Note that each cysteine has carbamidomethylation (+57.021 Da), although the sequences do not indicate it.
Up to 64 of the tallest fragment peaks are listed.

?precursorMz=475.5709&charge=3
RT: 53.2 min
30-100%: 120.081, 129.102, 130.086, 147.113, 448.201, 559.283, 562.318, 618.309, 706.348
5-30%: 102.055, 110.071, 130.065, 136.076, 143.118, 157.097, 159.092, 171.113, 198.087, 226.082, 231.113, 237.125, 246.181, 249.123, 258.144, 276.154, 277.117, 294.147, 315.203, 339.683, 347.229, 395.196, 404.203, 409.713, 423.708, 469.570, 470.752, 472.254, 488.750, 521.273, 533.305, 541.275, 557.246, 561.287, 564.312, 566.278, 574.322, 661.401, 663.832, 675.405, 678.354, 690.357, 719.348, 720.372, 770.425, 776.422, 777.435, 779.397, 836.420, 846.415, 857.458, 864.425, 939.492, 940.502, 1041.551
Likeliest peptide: SRLDSFTGIGDEK
Posterior probability: 99%
Not ruled out: none
Modifications: none; Molecular formula: C60H97N17O23; Explained intensity: 63%; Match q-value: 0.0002; Observed mass: 1423.691 Da; Residues whose order the peaks leave open: S1-D4, G10-D11
Matched peaks: imm(E) (102.055), imm(F) (120.081), y1-H2O (129.102), y1-NH3 (130.086), int(GI-CO) (143.118), y1 (147.113), int(GI) (171.113), int(FT-H2O) (231.113), int(FT) (249.123), y2-H2O (258.144), y2 (276.154), b7-H2O^2 (395.196), b7^2 (404.203), b8-H2O^2 (423.708), y4 (448.201), precursor-H2O^3 (469.570), b4 (472.254), b5-H2O (541.275), b5 (559.283), y5 (561.287), b11-H2O^2 (566.278), y6 (618.309), a6 (678.354), b6 (706.348), y7 (719.348), a8 (836.420), b8-H2O (846.415), b8 (864.425)

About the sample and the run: Proteins were subjected to digestion with trypsin. These are HCD spectra acquired on Orbitrap Exploris 480.